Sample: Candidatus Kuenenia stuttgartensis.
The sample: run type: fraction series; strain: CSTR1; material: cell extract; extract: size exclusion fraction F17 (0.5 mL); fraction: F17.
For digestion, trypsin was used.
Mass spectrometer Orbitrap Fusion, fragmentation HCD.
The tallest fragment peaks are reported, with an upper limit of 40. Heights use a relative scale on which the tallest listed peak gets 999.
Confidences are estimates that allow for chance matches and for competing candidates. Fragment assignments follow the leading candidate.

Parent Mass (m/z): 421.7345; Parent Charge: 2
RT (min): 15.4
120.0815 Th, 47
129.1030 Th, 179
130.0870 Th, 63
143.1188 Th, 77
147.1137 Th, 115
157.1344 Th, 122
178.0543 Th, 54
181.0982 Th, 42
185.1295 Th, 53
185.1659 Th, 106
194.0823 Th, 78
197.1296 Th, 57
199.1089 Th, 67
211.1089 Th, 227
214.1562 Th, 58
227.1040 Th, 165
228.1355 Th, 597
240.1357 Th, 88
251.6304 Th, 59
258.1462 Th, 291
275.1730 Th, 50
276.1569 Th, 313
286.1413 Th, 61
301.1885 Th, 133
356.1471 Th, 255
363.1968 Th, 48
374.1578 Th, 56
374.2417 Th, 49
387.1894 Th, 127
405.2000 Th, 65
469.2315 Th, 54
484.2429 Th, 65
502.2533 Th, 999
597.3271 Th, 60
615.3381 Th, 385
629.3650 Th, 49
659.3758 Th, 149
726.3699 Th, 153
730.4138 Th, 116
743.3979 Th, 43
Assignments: 147.1137 [y1+] | 276.1569 [y2+] | 405.2000 [y3+] | 502.2533 [y4+] | 251.6304 [y4++] | 615.3381 [y5+] | 743.3979 [y6+] | 228.1355 [b2+] | 129.1030 [y1-H2O+] | 130.0870 [y1-NH3+] | 258.1462 [y2-H2O+] | 387.1894 [y3-H2O+] | 484.2429 [y4-H2O+] | 597.3271 [y5-H2O+] | 726.3699 [y6-NH3+] | 363.1968 [y6-H2O++] | 211.1089 [b2-NH3+] | 199.1089 [internal PE-CO] | 227.1040 [internal PE] | 356.1471 [internal PEE] | 469.2315 [internal IPEE]
Interpretation: VQIPEEK
Assignment confidence: near certain, 99%
Also possible: n/a
PTMs: none
Theoretical neutral mass: 841.4545 Da
Explained intensity: 75%
Backbone bonds with an ion: 6 of 6
From protein: Putative acyl carrier protein (acpP, Q1Q2X6)
Taxon: Kuenenia stuttgartiensis